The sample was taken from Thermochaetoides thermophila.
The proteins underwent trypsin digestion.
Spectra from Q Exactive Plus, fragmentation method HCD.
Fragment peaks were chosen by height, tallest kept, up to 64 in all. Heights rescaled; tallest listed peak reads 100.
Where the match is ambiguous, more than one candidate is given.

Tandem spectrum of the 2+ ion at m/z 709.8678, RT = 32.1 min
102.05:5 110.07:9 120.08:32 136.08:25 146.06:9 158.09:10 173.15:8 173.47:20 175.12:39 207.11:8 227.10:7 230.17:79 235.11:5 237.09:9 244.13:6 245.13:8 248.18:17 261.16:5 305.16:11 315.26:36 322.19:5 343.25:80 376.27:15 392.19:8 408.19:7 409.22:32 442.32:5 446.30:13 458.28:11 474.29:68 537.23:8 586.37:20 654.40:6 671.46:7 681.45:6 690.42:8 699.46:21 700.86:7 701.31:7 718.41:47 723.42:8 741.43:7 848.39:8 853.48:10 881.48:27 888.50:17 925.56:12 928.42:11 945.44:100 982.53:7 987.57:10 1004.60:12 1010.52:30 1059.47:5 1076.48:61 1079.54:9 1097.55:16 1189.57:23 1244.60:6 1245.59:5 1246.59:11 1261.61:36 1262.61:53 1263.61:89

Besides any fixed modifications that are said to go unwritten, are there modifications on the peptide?
Yes, as follows: a TMT 6/10/11-plex tag on the N-terminus.

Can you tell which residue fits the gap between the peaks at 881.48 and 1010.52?
Subtraction gives 129.04, which matches the residue mass of glutamate (E) (129.04).

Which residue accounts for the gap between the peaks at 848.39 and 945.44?
Gap: 97.05 | Match: proline (P) | Residue mass: 97.05

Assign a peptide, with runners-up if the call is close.
(tmt)-LMPFYESFR
Probability: 0.99

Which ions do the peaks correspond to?
- 175.12: y1
- 322.19: y2
- 409.22: y3
- 848.39: y6
- 945.44: y7
- 1076.48: y8
- 343.25: b1
- 474.29: b2
- 718.41: b4
- 881.48: b5
- 1010.52: b6
- 1097.55: b7
- 158.09: y1-NH3
- 305.16: y2-NH3
- 392.19: y3-NH3
- 928.42: y7-NH3
- 1059.47: y8-NH3
- 1079.54: b7-H2O
- 315.26: a1
- 446.30: a2
- 690.42: a4
- 853.48: a5
- 982.53: a6
- 700.86: prec-H2O²⁺
- 207.11: internal-SF-CO
- 235.11: internal-SF
- 245.13: internal-PF
- 408.19: internal-PFY
- 537.23: internal-PFYE
- 102.05: immonium E
- 120.08: immonium F
- 136.08: immonium Y
- 230.17: cleaved tag

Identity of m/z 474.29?
The ion b2 gives the peak at m/z 474.29; it corresponds to the first 2 residues (LM), charge 1+.

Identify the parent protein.
Eukaryotic translation initiation factor 3 subunit A (TIF32, G0SHB1, Chaetomium thermophilum), residues 777 to 785.